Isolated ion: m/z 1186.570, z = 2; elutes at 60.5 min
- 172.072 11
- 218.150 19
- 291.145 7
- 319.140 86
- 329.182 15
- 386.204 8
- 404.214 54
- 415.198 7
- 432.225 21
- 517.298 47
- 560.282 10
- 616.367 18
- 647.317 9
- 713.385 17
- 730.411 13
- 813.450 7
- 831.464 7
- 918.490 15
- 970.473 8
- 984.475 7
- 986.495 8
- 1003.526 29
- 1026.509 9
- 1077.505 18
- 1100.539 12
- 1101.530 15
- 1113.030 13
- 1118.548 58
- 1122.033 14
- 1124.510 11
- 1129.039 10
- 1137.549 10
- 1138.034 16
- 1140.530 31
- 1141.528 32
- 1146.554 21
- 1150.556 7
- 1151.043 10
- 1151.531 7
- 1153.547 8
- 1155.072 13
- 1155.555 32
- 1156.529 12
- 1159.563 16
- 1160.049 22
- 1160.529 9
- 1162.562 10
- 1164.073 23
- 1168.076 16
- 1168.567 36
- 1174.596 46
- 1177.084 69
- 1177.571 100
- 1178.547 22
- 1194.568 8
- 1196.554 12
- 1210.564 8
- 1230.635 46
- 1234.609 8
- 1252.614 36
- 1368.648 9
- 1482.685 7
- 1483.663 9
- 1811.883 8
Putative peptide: NGFIQSLKDDPSQSTNVLGEAK and an aluminium ion in place of three protons (+23.958 Da), position not fixed by the fragments 90%
Protein match: Immunoglobulin G-binding protein A (spa, P38507)
Peak assignments: 218.15: y2 | 404.21: y4 | 517.30: y5 | 616.37: y6 | 730.41: y7 | 831.46: y8 | 918.49: y9 | 1230.64: y12 | 172.07: b2 | 319.14: b3 | 432.23: b4 | 560.28: b5 | 647.32: b6 | 1003.53: b9 | 329.18: y3-H2O | 386.20: y4-H2O | 713.39: y7-NH3 | 813.45: y8-H2O | 415.20: b4-NH3 | 986.50: b9-NH3 | 291.15: a3 | 1177.57: precursor-H2O++

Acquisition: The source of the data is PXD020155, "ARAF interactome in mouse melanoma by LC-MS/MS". The material is from Mus musculus. Experimental condition: strain: NRAS-mutated mouse melanoma cells; material: cultured melanoma cells; medium: HAM F-12 with 10% fetal bovine serum; extract: anti-ARAF immunoprecipitation, on-bead tryptic digest. Peptides were generated by digestion with trypsin. Spectra were acquired by HCD fragmentation; the instrument was Q Exactive HF-X.